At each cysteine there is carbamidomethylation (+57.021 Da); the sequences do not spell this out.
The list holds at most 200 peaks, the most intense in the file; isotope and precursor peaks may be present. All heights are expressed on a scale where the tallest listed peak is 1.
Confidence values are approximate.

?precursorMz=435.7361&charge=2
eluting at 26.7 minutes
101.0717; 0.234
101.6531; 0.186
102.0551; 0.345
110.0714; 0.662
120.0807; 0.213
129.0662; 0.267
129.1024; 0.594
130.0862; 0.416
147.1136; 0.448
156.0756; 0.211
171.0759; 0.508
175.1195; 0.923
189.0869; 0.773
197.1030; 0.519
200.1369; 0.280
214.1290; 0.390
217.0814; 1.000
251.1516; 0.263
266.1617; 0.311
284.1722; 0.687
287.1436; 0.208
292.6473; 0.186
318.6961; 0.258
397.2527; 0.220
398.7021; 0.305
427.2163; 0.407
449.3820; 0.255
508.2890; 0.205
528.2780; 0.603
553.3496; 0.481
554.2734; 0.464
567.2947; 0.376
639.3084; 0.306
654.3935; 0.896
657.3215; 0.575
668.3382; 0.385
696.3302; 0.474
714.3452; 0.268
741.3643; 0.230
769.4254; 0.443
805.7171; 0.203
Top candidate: TDTGVIHK [99%]
Formula: C37H63N11O13
Error: -3.5 ppm
Share of listed intensity explained: 45%
Cleavages seen: 6 of 7
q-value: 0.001
Source protein: Mitochondrial escape protein 2 (YME2, P32843)
Species: Saccharomyces cerevisiae
Measured neutral mass: 869.458 Da
Termini: one end was not made by the enzyme
Stretches of unproven order: G4-V5
Fragment ions:
* 110.0714 = imm. H
* 129.1024 = y1-H2O
* 130.0862 = y1-NH3
* 147.1136 = y1
* 189.0869 = a2
* 217.0814 = b2
* 266.1617 = y2-H2O
* 284.1722 = y2
* 318.6961 = y6-H2O 2+
* 397.2527 = y3
* 427.2163 = precursor-NH3 2+
* 553.3496 = y5
* 654.3935 = y6
* 769.4254 = y7

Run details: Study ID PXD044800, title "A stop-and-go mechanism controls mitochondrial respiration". Sample organism: Saccharomyces cerevisiae. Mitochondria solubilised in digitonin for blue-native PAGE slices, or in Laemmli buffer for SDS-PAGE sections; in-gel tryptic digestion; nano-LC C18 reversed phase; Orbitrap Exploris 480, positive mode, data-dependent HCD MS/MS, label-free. Sample details: material: mitochondria. Digest: trypsin. Instrument = Orbitrap Exploris 480.